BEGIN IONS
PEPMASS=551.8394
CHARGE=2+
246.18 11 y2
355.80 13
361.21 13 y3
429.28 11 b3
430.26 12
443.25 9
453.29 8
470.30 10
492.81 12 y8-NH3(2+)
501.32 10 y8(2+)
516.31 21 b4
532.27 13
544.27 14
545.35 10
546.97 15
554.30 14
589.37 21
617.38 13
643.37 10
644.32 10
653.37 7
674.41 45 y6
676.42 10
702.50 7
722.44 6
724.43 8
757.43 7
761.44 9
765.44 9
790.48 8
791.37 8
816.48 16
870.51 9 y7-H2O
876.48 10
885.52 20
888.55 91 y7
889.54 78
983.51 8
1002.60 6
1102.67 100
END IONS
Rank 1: TIK[+86.0368]SLLDVK
Estimated probability: 90%
Lower-ranked matches: none in contention
Mods: hydroxyisobutyrylation on K3
Chemical formula: C50H91N11O16
Monoisotopic mass: 1101.6645 Da
Precursor mass error: -0.3 ppm
Explained intensity: 31%
Bond coverage: 6 of 8
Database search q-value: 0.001
Source protein: Cullin-2 (Cul2, Q9D4H8)
Location: 613-621
Protein's organism: Mus musculus
Residues whose order the peaks leave open: V8-K9

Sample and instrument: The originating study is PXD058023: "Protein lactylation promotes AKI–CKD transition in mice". The sample derives from Mus musculus. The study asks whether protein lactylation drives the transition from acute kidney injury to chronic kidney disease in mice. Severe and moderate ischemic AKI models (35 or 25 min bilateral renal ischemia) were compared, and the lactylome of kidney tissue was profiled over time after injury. Recorded for this sample: material: kidney. Protease for the digest: trypsin. MS instrument: timsTOF Pro. Fragment peaks have been charge-reduced to 1+ wherever their charge could be determined.